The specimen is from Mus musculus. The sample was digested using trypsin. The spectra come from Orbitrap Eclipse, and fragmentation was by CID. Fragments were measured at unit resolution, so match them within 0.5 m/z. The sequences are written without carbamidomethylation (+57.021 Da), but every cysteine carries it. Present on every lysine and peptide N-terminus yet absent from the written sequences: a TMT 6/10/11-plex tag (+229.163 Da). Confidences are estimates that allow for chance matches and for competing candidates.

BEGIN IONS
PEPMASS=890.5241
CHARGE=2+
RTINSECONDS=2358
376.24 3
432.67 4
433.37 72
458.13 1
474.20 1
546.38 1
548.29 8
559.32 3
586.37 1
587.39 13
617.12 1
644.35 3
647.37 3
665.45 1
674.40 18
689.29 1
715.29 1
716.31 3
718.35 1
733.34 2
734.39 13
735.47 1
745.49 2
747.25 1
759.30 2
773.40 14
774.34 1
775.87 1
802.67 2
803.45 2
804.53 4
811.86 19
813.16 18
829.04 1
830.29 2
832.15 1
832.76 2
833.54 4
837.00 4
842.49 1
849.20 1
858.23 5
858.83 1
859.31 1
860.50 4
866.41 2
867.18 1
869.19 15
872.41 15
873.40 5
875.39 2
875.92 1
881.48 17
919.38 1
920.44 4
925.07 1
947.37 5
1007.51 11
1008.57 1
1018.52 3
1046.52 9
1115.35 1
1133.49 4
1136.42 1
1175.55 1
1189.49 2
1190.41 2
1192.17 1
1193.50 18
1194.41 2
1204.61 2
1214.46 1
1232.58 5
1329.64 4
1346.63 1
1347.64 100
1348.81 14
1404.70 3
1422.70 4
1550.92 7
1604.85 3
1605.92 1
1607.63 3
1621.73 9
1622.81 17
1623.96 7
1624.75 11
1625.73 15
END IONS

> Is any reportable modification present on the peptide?
No, there is none to report.

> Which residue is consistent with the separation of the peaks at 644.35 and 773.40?
The residue matching the gap of 129.05 is glutamate (E), residue mass 129.04.

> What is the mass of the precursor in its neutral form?
A neutral mass of 1779.034 Da follows from (m/z − 1.00728) × 2.

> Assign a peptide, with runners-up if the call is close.
KGESSVSVDGK (99%)

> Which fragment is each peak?
376.24 is y1, 433.37 is y2, 548.29 is y3, 647.37 is y4, 734.39 is y5, 833.54 is y6, 920.44 is y7, 1007.51 is y8, 1193.50 is y10, 587.39 is b1, 644.35 is b2, 773.40 is b3, 860.50 is b4, 947.37 is b5, 1046.52 is b6, 1133.49 is b7, 1232.58 is b8, 1347.64 is b9, 674.40 is b9++, 1404.70 is b10, 716.31 is y5-H2O, 1329.64 is b9-H2O, 559.32 is a1, 1018.52 is a6, 881.48 is parent-H2O++, 735.47 is y5 iso1, 774.34 is b3 iso1, 1008.57 is y8 iso1, 1194.41 is y10 iso1, 1348.81 is b9 iso1

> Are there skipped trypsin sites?
Total missed: 1 (after K1).

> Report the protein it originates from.
AP-3 complex subunit delta-1 (Ap3d1, O54774), residues 1168 to 1178.

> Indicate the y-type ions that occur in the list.
y1, y2, y3, y4, y5, y6, y7, y8 and y10.

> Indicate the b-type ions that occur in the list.
b1, b2, b3, b4, b5, b6, b7, b8, b9 and b10.